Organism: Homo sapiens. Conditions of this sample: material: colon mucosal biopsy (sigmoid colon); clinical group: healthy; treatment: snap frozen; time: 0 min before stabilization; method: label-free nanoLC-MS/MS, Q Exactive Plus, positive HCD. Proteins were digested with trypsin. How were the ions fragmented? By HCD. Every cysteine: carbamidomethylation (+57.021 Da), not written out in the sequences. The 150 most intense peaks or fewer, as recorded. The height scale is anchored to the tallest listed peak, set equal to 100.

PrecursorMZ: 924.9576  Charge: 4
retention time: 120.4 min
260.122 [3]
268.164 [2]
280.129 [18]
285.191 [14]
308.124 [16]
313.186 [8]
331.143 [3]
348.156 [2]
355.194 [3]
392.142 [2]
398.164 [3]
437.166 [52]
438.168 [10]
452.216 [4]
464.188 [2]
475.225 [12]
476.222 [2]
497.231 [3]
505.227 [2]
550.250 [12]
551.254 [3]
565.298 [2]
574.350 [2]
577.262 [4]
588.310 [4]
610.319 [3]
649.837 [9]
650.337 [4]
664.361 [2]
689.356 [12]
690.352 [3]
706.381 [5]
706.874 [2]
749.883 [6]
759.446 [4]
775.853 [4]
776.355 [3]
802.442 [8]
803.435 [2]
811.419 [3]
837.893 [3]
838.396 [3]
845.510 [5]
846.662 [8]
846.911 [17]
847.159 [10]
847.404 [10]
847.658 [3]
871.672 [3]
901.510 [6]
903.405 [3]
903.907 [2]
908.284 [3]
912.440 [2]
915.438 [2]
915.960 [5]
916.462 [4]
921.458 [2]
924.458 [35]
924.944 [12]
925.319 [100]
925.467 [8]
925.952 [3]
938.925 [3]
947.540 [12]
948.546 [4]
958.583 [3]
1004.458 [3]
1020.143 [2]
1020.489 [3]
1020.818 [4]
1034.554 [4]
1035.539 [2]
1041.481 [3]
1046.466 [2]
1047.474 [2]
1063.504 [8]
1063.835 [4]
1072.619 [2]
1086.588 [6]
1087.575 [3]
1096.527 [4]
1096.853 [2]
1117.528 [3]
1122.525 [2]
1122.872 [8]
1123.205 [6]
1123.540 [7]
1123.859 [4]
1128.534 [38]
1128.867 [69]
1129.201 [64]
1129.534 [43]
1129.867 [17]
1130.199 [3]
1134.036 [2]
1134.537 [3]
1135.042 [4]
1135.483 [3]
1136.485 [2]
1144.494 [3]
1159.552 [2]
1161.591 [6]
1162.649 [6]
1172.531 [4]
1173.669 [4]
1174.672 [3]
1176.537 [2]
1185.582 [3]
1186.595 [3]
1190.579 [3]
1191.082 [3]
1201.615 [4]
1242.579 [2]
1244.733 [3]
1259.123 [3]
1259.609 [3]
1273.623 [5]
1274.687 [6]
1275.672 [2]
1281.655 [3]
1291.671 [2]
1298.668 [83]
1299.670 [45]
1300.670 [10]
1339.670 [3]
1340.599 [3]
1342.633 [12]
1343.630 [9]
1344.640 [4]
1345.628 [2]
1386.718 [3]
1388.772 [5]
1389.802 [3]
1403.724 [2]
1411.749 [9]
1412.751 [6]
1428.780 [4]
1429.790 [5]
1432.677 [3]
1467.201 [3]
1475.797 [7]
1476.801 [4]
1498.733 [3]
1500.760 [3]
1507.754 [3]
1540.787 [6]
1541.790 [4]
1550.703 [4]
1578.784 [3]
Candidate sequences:
* AAAVPVEFQEHHLSEVQNMASEEKLEQVLSSMK isolated at M+1 - 0.90
Elemental formula: C159H255N43O54S2
Monoisotopic mass: 3694.7971 Da
Intensity explained: 28%
Organism: Homo sapiens
Neutral mass: 3695.801 Da (M+1 peak)
Order not shown by the fragments: P5-E7, F8-H11, S14-Q17, N18-M19, S21-E22, E26-Q27, S30-K33
Ions assigned:
y4	452.216
y5 +L	565.298
y6 +V	664.361
y8 +EQ	921.458
y9 +L	1034.554
y10 +K	1162.649
y11 +E	1291.671
y13 +SE	1507.754
y14 +A	1578.784
y16(2+) +NM	912.440
y20(2+)	1134.036
y21(2+) +L	1190.579
y22(2+) +H	1259.123
y26(3+)	1020.143
y29(3+) +PVE	1128.534
y30(3+) +V	1161.591
b4	313.186
y3-NH3	348.156
y11-NH3	1274.687
y12-NH3	1403.724
y15-NH3(2+)	846.911
b14-H2O	1498.733
b14-H2O(2+)	749.883
a4	285.191
y29(3+) 13C	1128.867
y29(3+) 13C2	1129.201
y29(3+) 13C3	1129.534
y20(2+) 13C	1134.537
y20(2+) 13C2	1135.042
y21(2+) 13C	1191.082